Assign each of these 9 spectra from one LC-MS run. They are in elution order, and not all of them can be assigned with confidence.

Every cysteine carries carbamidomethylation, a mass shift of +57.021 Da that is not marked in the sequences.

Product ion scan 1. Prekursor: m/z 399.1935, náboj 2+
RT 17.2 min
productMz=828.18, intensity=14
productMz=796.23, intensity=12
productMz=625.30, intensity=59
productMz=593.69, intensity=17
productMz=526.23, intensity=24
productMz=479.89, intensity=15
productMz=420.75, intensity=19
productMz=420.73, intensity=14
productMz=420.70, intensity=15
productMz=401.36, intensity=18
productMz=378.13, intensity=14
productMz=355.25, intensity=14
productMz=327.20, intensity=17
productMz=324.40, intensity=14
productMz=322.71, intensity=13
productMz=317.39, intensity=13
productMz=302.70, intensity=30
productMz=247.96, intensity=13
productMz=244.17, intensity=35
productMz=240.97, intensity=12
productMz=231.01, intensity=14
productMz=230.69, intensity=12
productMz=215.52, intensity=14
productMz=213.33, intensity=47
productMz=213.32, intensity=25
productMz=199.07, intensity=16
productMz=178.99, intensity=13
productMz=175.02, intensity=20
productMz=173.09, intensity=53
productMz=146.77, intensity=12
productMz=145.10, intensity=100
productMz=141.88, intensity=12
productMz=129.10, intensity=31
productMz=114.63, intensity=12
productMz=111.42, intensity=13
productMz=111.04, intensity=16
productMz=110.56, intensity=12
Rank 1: TAVTT[Phospho]PK
Certainty: fairly high
Other contenders: none close
Peaks accounted for: {"129.10": "y1-H2O", "145.10": "a2", "173.09": "b2", "244.17": "y2", "327.20": "y3-H3PO4", "526.23": "y4", "625.30": "y5"}

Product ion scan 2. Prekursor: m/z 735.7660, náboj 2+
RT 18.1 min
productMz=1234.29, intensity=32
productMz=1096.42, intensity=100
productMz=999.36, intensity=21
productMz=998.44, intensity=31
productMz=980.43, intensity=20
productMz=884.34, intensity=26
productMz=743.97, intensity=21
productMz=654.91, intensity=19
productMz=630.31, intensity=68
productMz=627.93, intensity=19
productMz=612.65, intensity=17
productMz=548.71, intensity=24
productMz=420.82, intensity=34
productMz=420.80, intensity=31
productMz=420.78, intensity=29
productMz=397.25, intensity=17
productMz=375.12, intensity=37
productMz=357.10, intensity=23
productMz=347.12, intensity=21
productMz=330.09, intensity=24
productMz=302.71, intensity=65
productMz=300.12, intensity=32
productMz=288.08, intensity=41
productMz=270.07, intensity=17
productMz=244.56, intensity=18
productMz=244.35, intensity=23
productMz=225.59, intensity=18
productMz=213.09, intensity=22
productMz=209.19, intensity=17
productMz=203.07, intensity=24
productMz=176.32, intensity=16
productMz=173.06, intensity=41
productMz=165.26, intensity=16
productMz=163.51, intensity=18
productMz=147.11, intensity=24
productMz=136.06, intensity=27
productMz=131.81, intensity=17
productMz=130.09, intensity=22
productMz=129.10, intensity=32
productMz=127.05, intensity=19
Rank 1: GDDSPDSS[Phospho]PEEQK
Certainty: medium
Other contenders: GDDSPDS[Phospho]SPEEQK (very low)
Same sequence; the site is what is uncertain.
Peaks accounted for, assuming the first: {"129.10": "y1-H2O", "130.09": "y1-NH3", "147.11": "y1", "173.06": "b2", "203.07": "internal DS", "213.09": "internal PD", "270.07": "b3-H2O", "288.08": "b3", "300.12": "internal DSP", "347.12": "a4", "357.10": "b4-H2O", "375.12": "b4", "548.71": "y9²⁺", "630.31": "y5", "884.34": "y7", "998.44": "y9-H3PO4", "999.36": "y8", "1096.42": "y9"}

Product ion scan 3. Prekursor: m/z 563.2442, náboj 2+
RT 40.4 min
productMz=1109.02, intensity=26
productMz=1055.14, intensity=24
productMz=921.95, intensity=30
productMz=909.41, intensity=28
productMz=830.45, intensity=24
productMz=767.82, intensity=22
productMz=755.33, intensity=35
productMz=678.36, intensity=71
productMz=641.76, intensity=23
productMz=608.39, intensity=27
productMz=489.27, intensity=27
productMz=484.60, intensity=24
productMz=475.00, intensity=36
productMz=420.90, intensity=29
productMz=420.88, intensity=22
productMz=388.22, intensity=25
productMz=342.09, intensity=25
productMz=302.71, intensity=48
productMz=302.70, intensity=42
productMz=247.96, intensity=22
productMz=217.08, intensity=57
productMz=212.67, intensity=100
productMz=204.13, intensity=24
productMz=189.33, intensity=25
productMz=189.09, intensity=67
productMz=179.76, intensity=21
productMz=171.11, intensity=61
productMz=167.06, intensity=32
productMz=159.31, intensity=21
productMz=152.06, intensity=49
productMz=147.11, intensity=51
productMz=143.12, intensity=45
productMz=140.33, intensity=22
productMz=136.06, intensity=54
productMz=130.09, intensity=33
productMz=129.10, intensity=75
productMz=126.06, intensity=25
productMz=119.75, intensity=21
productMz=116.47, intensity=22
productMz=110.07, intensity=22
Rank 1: SEGPSLS[Phospho]PSGK
Certainty: medium
Other contenders: SEGPS[Phospho]LSPSGK (very low)
Same sequence; the site is what is uncertain.
Peaks accounted for, assuming the first: {"129.10": "y1-H2O", "130.09": "y1-NH3", "147.11": "y1", "189.09": "a2", "204.13": "y2", "217.08": "b2", "388.22": "y4", "755.33": "y7", "909.41": "y9"}

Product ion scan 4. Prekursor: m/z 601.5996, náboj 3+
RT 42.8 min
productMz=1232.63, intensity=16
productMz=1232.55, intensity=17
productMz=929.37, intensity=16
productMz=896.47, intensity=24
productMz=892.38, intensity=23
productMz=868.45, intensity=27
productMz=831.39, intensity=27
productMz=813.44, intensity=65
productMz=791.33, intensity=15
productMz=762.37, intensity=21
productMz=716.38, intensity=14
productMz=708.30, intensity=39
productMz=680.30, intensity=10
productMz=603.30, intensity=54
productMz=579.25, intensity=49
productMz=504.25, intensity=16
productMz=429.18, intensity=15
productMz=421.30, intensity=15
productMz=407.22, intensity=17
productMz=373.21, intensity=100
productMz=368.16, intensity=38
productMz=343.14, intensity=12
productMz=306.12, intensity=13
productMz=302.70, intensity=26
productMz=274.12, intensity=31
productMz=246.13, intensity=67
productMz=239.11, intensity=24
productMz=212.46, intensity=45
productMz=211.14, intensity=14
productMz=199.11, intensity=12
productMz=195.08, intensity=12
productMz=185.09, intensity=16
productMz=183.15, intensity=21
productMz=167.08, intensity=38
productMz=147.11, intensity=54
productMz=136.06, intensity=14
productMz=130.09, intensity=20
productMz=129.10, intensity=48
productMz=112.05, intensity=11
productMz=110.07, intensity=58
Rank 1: HTEPNETT[Phospho]PLTEPEK
Certainty: fairly high
Other contenders: HTEPNET[Phospho]TPLTEPEK (very low)
Same sequence; the site is what is uncertain.
Peaks accounted for, assuming the first: {"110.07": "immonium H", "129.10": "y1-H2O", "130.09": "y1-NH3", "147.11": "y1", "183.15": "internal PL-CO", "211.14": "internal PL", "239.11": "b2", "368.16": "b3", "373.21": "y3", "407.22": "y7²⁺", "579.25": "b5", "603.30": "y5", "680.30": "a6", "708.30": "b6", "716.38": "y6", "791.33": "b7-H2O", "813.44": "y7", "892.38": "b8-H3PO4", "896.47": "y8-H3PO4"}

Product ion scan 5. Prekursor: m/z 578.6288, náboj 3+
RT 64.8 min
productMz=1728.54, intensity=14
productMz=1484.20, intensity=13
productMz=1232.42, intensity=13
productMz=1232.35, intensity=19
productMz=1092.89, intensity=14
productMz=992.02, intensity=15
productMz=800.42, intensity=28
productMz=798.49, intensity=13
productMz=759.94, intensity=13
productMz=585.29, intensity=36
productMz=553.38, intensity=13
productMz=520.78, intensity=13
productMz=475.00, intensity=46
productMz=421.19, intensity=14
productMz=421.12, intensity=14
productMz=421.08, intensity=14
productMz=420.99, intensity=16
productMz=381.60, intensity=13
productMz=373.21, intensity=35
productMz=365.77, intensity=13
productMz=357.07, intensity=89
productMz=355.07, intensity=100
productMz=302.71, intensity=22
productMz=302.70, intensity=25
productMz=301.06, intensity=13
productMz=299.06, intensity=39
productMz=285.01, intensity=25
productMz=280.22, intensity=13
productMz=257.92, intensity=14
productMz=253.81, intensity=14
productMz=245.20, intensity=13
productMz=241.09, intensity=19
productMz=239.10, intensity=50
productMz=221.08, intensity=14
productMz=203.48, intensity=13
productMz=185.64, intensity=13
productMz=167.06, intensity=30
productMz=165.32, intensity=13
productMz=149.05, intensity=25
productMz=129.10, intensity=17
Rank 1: KKSAPETLT[Phospho]LPDPEK
Certainty: very low
Other contenders: KKSAPET[Phospho]LTLPDPEK (very low); KKS[Phospho]APETLTLPDPEK (very low)
Same sequence; the site is what is uncertain.
Peaks accounted for, assuming the first: {"129.10": "b2²⁺", "373.21": "y3", "585.29": "y5"}

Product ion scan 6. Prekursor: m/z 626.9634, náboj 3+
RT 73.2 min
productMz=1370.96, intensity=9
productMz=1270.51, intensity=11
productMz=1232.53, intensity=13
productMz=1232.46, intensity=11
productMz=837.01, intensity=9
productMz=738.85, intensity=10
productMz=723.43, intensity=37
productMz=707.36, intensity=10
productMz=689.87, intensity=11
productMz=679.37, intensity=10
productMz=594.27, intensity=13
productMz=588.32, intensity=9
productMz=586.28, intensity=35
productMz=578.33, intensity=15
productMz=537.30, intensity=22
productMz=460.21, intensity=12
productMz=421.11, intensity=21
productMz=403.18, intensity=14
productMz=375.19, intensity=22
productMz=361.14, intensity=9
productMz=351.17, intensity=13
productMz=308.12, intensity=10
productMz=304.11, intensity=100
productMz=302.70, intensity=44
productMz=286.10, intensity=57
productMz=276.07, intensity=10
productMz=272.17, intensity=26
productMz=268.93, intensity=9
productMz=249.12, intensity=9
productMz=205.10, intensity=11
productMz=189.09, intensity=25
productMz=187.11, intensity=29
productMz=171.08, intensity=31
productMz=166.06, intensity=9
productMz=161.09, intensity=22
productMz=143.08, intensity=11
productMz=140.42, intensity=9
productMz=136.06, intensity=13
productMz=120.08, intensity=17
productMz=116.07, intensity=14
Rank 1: STDVGFTPPSS[Phospho]PPTRPR
Certainty: medium
Other contenders: STDVGFTPPS[Phospho]SPPTRPR (very low)
Same sequence; the site is what is uncertain.
Peaks accounted for, assuming the first: {"120.08": "immonium F", "161.09": "a2", "171.08": "b2-H2O", "189.09": "b2", "205.10": "internal GF", "249.12": "internal FT", "272.17": "y2", "286.10": "b3-H2O", "304.11": "b3", "375.19": "a4", "403.18": "b4", "460.21": "b5", "537.30": "y10-H3PO4²⁺", "586.28": "y10²⁺", "689.87": "y13-H3PO4²⁺", "723.43": "y6", "738.85": "y13²⁺"}

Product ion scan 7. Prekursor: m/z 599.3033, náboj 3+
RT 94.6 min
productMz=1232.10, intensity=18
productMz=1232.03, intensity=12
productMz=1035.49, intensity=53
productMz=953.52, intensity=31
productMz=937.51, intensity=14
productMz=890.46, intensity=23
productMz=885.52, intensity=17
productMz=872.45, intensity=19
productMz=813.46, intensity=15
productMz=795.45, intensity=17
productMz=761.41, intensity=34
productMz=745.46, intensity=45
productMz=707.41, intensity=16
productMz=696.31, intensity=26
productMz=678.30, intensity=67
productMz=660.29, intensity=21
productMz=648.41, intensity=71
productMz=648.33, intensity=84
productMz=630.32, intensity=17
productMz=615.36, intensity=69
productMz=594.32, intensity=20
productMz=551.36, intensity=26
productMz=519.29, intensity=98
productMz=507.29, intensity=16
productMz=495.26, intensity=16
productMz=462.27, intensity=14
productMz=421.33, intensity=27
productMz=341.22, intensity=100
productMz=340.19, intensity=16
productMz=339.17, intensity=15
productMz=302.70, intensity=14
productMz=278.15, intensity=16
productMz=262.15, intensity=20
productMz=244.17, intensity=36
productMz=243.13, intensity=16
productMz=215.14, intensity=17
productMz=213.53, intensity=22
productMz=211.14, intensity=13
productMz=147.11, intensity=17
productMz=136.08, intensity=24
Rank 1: RAT[Phospho]ISSPLELEGTVSR
Certainty: low
Other contenders: RATISS[Phospho]PLELEGTVSR (very low); RATIS[Phospho]SPLELEGTVSR (very low)
Same sequence; the site is what is uncertain.
Peaks accounted for, assuming the first: {"211.14": "internal PL", "215.14": "internal LE-CO", "243.13": "internal LE", "262.15": "y2", "340.19": "internal PLE", "462.27": "y4", "519.29": "y5", "630.32": "y6-H2O", "648.33": "y6", "678.30": "b6-H2O", "696.31": "b6", "761.41": "y7", "872.45": "y8-H2O", "890.46": "y8", "937.51": "b9-H3PO4", "1035.49": "b9"}

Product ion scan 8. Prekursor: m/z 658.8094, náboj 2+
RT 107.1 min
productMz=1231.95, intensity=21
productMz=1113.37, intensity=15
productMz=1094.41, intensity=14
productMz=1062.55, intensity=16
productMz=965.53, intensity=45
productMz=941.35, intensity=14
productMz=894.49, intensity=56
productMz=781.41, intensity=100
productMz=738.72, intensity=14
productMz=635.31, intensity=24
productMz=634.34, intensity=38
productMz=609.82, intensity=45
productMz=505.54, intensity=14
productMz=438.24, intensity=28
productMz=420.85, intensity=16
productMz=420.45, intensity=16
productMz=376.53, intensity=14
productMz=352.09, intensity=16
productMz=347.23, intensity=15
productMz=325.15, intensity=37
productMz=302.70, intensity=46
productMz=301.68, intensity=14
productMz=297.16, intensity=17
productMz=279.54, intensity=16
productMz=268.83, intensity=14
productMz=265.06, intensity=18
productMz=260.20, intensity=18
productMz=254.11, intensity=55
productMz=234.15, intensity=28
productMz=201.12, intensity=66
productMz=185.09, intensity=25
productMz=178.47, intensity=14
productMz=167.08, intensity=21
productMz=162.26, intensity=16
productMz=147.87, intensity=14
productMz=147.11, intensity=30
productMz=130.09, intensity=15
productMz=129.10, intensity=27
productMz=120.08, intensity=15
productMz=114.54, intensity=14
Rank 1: S[Phospho]PSAIFSAELSK
Certainty: fairly high
Other contenders: none close
Peaks accounted for: {"120.08": "immonium F", "129.10": "y1-H2O", "130.09": "y1-NH3", "147.11": "y1", "167.08": "b2-H3PO4", "185.09": "internal PS", "201.12": "internal LS", "234.15": "y2", "254.11": "b3-H3PO4", "265.06": "b2", "325.15": "b4-H3PO4", "347.23": "y3", "352.09": "b3", "438.24": "b5-H3PO4", "609.82": "precursor-H3PO4²⁺", "634.34": "y6", "781.41": "y7", "894.49": "y8", "965.53": "y9"}

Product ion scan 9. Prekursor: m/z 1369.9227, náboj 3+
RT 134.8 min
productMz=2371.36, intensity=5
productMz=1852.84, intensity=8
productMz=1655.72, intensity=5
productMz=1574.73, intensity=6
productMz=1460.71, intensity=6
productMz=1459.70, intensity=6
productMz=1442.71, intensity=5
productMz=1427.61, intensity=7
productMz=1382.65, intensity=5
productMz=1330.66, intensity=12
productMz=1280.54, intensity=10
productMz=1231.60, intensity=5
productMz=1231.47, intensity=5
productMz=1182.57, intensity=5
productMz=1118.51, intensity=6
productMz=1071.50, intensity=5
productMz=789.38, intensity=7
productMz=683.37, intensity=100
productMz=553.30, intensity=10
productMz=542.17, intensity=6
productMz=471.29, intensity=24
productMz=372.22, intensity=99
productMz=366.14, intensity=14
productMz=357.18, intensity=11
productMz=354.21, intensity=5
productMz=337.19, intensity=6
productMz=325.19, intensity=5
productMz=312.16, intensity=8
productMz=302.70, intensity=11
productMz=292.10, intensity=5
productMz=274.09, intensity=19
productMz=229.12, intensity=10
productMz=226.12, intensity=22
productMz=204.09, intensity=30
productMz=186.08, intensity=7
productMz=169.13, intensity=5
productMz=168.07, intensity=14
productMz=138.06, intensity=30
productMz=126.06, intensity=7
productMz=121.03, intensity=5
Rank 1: VEQPVPDHSELVEDSS[Phospho]PDSEPVDLFSDDS[Phospho]IPDVPQK
Certainty: very low
Other contenders: VEQPVPDHSELVEDSS[Phospho]PDSEPVDLFS[Phospho]DDSIPDVPQK (very low); VEQPVPDHSELVEDSSPDS[Phospho]EPVDLFSDDS[Phospho]IPDVPQK (very low); VEQPVPDHSELVEDSSPDS[Phospho]EPVDLFS[Phospho]DDSIPDVPQK (very low)
Same sequence; the site is what is uncertain.
Peaks accounted for, assuming the first: {"226.12": "internal QP", "229.12": "b2", "312.16": "internal VPD", "325.19": "internal QPV", "354.21": "y3-H2O", "357.18": "b3", "372.22": "y3", "471.29": "y4", "553.30": "b5", "683.37": "y6", "1118.51": "b10", "1182.57": "y11-H3PO4", "1231.60": "b11", "1280.54": "y11", "1330.66": "b12", "1427.61": "y12", "1442.71": "y13-H3PO4", "1459.70": "b13", "1460.71": "b13 13C", "1574.73": "b14", "1655.72": "y14"}

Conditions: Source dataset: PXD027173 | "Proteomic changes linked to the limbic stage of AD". In terms of species, the sample is from Homo sapiens. The sample: material: brain tissue, CA1 field of hippocampus; clinical group: Alzheimer's disease (Braak stage III-IV); extract: Fe(III)-IMAC phosphopeptide enrichment. The proteins underwent trypsin digestion. Measured on Q Exactive HF (HCD).